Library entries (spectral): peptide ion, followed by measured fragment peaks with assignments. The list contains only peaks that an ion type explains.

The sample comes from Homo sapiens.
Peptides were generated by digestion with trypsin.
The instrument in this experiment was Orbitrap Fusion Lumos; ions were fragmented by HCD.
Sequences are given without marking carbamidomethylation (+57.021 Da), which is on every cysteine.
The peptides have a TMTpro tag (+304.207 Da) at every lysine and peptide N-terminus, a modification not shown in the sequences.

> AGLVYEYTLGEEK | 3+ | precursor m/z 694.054
136.076 ; intensité 750 <Y immonium>
187.071 ; intensité 23 <int. GE>
187.144 ; intensité 77 <int. TL-CO>
215.139 ; intensité 21 <int. TL>
237.123 ; intensité 27 <int. YT-CO>
247.108 ; intensité 97 <int. YT-H2O>
265.118 ; intensité 106 <int. YT>
272.161 ; intensité 23 <int. TLG>
275.103 ; intensité 71 <int. YE-H2O>
293.113 ; intensité 240 <int. YE>
305.214 ; intensité 54 <whole tag>
376.252 ; intensité 81 <b1>
392.182 ; intensité 22 <int. VYE>
433.273 ; intensité 72 <b2>
451.321 ; intensité 318 <y1>
518.363 ; intensité 52 <a3>
546.358 ; intensité 354 <b3>
562.353 ; intensité 41 <y2-H2O>
580.363 ; intensité 320 <y2>
617.432 ; intensité 37 <a4>
645.426 ; intensité 1000 <b4>
691.395 ; intensité 23 <y3-H2O>
709.406 ; intensité 156 <y3>
748.417 ; intensité 56 <y4-H2O>
766.427 ; intensité 667 <y4>
780.494 ; intensité 31 <a5>
808.489 ; intensité 361 <b5>
879.511 ; intensité 126 <y5>
909.537 ; intensité 39 <a6>
937.532 ; intensité 584 <b6>
980.558 ; intensité 63 <y6>
1100.594 ; intensité 67 <b7>
1183.631 ; intensité 110 <b8-H2O>
1184.635 ; intensité 111 <b8-H2O iso1>
1201.642 ; intensité 32 <b8>
Confidence in the match: high

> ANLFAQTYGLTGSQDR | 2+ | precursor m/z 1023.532
175.119 ; intensité 1000 <y1>
305.215 ; intensité 255 <whole tag>
348.257 ; intensité 291 <a1>
376.252 ; intensité 877 <b1>
462.300 ; intensité 99 <a2>
490.295 ; intensité 822 <b2>
562.259 ; intensité 193 <y5>
575.384 ; intensité 427 <a3>
603.380 ; intensité 735 <b3>
663.306 ; intensité 259 <y6>
722.453 ; intensité 194 <a4>
750.448 ; intensité 684 <b4>
821.485 ; intensité 521 <b5>
833.412 ; intensité 334 <y8>
949.544 ; intensité 381 <b6>
996.476 ; intensité 291 <y9>
1015.028 ; intensité 447 <parent-NH3++>
1015.522 ; intensité 730 <parent-NH3++ iso1>
1032.581 ; intensité 97 <b7-H2O>
1050.591 ; intensité 172 <b7>
1097.522 ; intensité 400 <y10>
1098.525 ; intensité 432 <y10 iso1>
1208.563 ; intensité 95 <y11-NH3>
1209.558 ; intensité 113 <y11-NH3 iso1>
1213.656 ; intensité 111 <b8>
1225.580 ; intensité 295 <y11>
1226.584 ; intensité 346 <y11 iso1>
1270.677 ; intensité 149 <b9>
1271.679 ; intensité 190 <b9 iso1>
1296.618 ; intensité 543 <y12>
1383.758 ; intensité 107 <b10>
1384.764 ; intensité 148 <b10 iso1>
1443.687 ; intensité 572 <y13>
1444.689 ; intensité 956 <y13 iso1>
1556.772 ; intensité 173 <y14>
1670.810 ; intensité 234 <y15>
Confidence in the match: high